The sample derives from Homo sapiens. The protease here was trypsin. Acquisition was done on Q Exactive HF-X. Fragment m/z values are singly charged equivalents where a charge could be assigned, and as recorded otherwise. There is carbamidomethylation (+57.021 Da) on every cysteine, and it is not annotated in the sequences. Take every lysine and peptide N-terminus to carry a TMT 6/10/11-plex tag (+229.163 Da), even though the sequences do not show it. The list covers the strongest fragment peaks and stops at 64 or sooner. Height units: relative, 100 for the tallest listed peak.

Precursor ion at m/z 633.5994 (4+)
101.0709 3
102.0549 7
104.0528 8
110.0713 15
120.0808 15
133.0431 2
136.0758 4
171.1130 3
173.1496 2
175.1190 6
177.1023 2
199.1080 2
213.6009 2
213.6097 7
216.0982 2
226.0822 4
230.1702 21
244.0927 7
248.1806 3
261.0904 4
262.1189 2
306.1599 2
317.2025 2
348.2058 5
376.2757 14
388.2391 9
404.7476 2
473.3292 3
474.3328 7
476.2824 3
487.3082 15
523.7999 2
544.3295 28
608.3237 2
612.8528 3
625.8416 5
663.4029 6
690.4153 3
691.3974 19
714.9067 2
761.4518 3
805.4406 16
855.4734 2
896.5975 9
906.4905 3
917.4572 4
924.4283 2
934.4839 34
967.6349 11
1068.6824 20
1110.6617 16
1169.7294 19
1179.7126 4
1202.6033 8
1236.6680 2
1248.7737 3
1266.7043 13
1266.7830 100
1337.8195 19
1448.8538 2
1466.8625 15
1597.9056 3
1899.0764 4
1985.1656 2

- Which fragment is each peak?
  y1	376.28
y3	896.60
y4	967.63
y5	1068.68
y6	1169.73
y7	1266.78
y8	1337.82
y9	1466.86
y10	1597.91
b1	317.20
b2	388.24
b3	487.31
b4	544.33
b5	691.40
b6	805.44
b7	934.48
y7-H2O	1248.77
y9-H2O	1448.85
b7-NH3	917.46
a5	663.40
a7	906.49
AV internal	171.11
PT internal	199.11
NE-CO internal	216.10
NE-H2O internal	226.08
NE internal	244.09
EM internal	261.09
FN internal	262.12
imm E	102.05
imm M	104.05
imm F	120.08
imm Y	136.08
cleaved tag	230.17

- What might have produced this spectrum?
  {"SAVGFNEMEAPTTAYKK": "near certain"}

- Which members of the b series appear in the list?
  b1, b2, b3, b4, b5, b6 and b7.

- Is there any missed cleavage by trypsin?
  1 (after K16).